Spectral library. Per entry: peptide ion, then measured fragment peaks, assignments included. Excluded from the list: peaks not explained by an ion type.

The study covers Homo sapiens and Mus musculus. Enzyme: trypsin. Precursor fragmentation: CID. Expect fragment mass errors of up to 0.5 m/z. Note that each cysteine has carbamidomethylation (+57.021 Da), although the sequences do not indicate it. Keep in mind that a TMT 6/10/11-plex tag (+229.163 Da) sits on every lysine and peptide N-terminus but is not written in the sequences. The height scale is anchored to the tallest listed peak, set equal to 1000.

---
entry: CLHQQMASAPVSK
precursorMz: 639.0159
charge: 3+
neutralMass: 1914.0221
mz: [330.45, 376.26, 448.78, 463.29, 464.26, 514.37, 550.08, 562.34, 584.50, 593.60, 620.16, 629.09, 659.46, 660.45, 726.77, 730.49, 731.55, 770.56, 817.43, 818.34, 888.57, 889.46, 1019.61, 1256.56]
intensity: [83, 50, 111, 83, 16, 126, 395, 24, 163, 171, 1000, 239, 644, 205, 21, 59, 23, 27, 92, 35, 48, 23, 16, 16]
assignment: ["y_4++", "y_1", "b_5++", "y_2", "y_2 isotope", "b_6++", "b_7++", "y_3", "b_8-H2O++", "b_8++", "b_9-H2O++ or b_9-NH3++", "b_9++", "y_4", "y_4 isotope", "b_11++", "y_5", "y_5 isotope", "b_12++", "y_6", "y_6 isotope", "y_7", "y_7 isotope", "y_8", "b_9"]
Conf.: very strong

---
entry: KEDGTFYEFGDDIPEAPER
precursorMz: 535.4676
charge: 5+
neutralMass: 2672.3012
mz: [349.58, 401.19, 472.14, 495.46, 521.19, 568.93, 623.32, 650.46, 688.01, 698.34, 699.26, 715.15, 932.27]
intensity: [619, 157, 89, 190, 153, 753, 384, 475, 136, 375, 114, 1000, 548]
assignment: ["y_6++", "y_3", "y_4", "b_5++", "y_9++", "b_6++", "y_11++", "b_7++", "y_12++", "y_6", "y_6 isotope", "b_8++", "b_12++"]
Conf.: very strong